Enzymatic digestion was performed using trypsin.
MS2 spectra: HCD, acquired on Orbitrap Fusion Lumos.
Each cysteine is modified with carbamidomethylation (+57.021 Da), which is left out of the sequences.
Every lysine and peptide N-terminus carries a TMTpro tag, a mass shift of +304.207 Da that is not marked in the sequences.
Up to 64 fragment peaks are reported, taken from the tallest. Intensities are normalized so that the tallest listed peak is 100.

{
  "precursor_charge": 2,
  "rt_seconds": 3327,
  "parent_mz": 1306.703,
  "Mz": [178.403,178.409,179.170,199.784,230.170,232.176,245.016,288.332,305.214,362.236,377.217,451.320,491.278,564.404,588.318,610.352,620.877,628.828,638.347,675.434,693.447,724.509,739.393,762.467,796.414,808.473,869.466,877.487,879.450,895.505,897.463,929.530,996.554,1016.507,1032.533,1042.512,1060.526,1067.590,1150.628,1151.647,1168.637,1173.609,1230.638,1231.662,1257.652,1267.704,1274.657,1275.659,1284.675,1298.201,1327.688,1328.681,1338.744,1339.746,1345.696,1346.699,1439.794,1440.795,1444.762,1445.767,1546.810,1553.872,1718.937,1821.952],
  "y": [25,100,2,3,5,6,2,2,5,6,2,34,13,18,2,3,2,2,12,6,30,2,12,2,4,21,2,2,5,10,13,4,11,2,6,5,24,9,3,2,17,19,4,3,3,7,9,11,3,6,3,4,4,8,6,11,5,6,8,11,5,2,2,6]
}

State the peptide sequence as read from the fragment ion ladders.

Precursor: m/z 1306.703; charge: 2+; neutral mass: 2611.391 Da.

The y ions, taken from the C-terminus, build up from water plus a proton (19.018):
y1 451.320: +432.302 = K(+304.21)
y2 564.404: +113.084 = L/I
y3 693.447: +129.043 = E
y4 808.473: +115.026 = perhaps D
y5 895.505: +87.032 = S
y6 996.554: +101.049 = T
y7 1067.590: +71.036 = A
y8 1168.637: +101.047 = T
y9 1267.704: +99.067 = V
y10 1338.744: +71.040 = A
y11 1439.794: +101.050 = T
What remains between the final y ion and the whole peptide (MH+)? 1172.60 = residues not identified by this step

b ladder, read from the N-terminal end, beginning with a proton (1.007):
b1 362.236: +361.229 = G with the terminal +304.21
b2 491.278: +129.042 = E
b3 638.347: +147.069 = F
b4 739.393: +101.046 = T
b5 796.414: +57.021 = G
b6 897.463: +101.049 = T
b7 1060.526: +163.063 = Y
b8 1173.609: +113.083 = L/I
b9 1274.657: +101.048 = T
b10 1345.696: +71.039 = A
b11 1444.762: +99.066 = V

These singly charged ions give only part of the sequence: GEFTGTYLTAVTATS<115.026>ELK. L stands for leucine or isoleucine, which have the same mass.

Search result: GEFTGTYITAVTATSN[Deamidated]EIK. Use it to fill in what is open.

115.026 = N[Deamidated] (calculated 115.027)
Calculated mass 2611.388 Da; observed 2611.391 Da.

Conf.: almost certain, 99%
Assignments:
| m/z | ion |
|---|---|
| 451.320 | y1 |
| 693.447 | y3 |
| 1060.526 | b7 |
| 808.473 | y4 |
| 1173.609 | b8 |
| 564.404 | y2 |
| 1168.637 | y8 |
| 897.463 | b6 |
| 491.278 | b2 |
| 638.347 | b3 |
| 739.393 | b4 |
| 996.554 | y6 |
| 1445.767 | b11 M+1 |
| 1275.659 | b9 M+1 |
| 895.505 | y5 |
| 1067.590 | y7 |
| 1274.657 | b9 |
| 1444.762 | b11 |
| 1267.704 | y9 |
| 1440.795 | y11 M+1 |
| 1345.696 | b10 |
| 675.434 | y3-18 |
| 362.236 | b1 |
| 1032.533 | a7 |
| 305.214 | tag ion |
| 1439.794 | y11 |
| 879.450 | b6-18 |
| 1042.512 | b7-18 |
| 796.414 | b5 |
| 1328.681 | b10-18 M+1 |
| 1338.744 | y10 |
| 1150.628 | y8-18 |
| 610.352 | a3 |
| 1327.688 | b10-18 |
| 869.466 | a6 |
| 877.487 | y5-18 |